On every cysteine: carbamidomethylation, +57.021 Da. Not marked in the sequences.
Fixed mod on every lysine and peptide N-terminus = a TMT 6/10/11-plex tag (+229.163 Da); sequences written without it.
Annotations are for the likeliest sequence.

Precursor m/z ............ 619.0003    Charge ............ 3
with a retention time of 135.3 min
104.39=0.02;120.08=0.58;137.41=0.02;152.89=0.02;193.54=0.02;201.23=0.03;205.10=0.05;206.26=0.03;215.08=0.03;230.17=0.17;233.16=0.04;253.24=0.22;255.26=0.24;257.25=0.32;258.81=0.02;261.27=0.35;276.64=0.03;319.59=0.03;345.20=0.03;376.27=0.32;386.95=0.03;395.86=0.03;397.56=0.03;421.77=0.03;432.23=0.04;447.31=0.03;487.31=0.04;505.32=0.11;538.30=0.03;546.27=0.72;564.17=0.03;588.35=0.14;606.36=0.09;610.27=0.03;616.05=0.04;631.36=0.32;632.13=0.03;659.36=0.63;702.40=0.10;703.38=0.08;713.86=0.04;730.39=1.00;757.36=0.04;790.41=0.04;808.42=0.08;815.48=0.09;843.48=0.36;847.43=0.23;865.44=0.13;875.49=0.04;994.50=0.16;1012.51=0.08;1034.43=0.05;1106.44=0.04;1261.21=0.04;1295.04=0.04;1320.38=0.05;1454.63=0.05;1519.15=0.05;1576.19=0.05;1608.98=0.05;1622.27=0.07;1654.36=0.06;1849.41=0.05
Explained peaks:
imm. F 120.08
FG internal 205.10
cleaved tag 230.17
b1 345.20
y1 376.27
b2 432.23
y2-H2O 487.31
y2 505.32
b3 546.27
y3-H2O 588.35
y3 606.36
a4 631.36
b4 659.36
a5 702.40
y4-H2O 703.38
b5 730.39
y5-H2O 790.41
y5 808.42
a6 815.48
b6 843.48
y6-H2O 847.43
y6 865.44
y7-H2O 994.50
y7 1012.51
Candidate peptides:
1. DSNLALFGSDTEK | 99%
Chemical formula: C75[13C]8H133N17[15N]2O28; Mass error: +0.8 ppm; Bond coverage: 11 of 12; Protein match: Actin-modulator (MGAL_10B052904, A0A8B6HHG6); Residues: 13-25; Taxon: Mytilus galloprovincialis; Observed mass: 1853.979 Da

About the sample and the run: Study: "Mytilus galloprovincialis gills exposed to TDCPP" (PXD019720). This sample is of Mytilus galloprovincialis origin. Recorded for this sample: run type: fraction series; material: gills; mixed conditions: control, solvent control (acetone) and TDCPP 10 µg/L at 7 and 28 days; extract: high pH reversed-phase peptide fraction; fraction: fraction 4. Digestion: trypsin. The mass spectrometer used for acquisition was LTQ Orbitrap Elite.